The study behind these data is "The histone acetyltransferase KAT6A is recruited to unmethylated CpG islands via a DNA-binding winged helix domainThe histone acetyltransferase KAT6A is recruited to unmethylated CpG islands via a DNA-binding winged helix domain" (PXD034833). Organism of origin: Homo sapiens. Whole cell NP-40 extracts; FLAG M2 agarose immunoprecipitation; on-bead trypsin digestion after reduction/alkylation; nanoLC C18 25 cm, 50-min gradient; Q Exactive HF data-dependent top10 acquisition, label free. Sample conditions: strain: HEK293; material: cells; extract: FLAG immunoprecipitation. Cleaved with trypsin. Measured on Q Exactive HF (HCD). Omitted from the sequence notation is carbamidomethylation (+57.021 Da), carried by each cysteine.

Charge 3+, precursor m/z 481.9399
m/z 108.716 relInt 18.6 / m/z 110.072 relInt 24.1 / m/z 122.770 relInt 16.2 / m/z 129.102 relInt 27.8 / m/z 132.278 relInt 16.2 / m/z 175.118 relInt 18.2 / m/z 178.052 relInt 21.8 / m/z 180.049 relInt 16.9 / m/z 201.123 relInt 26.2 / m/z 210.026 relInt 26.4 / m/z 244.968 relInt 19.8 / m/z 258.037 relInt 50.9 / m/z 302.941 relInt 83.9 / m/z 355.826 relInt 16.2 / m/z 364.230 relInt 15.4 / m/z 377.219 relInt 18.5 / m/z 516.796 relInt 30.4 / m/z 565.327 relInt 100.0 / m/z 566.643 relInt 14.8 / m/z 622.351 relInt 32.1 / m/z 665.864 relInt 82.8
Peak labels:
y1 +R: 175.118
y6²⁺: 364.230
y9²⁺ +SAF: 516.796
y10²⁺ +P: 565.327
y10³⁺: 377.219
y11²⁺ +N: 622.351
y12²⁺ +S: 665.864
b2 +IS: 201.123
Peptide: ISNPSAFSIVPRR - very high
Modified residues: none | Chemical formula: C64H106N20O18 | Precursor mass error: -1.1 ppm | Cleavages seen: 6 of 12 | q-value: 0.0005 | Observed mass: 1442.798 Da | Order not shown by the fragments: S5-F7, S8-R12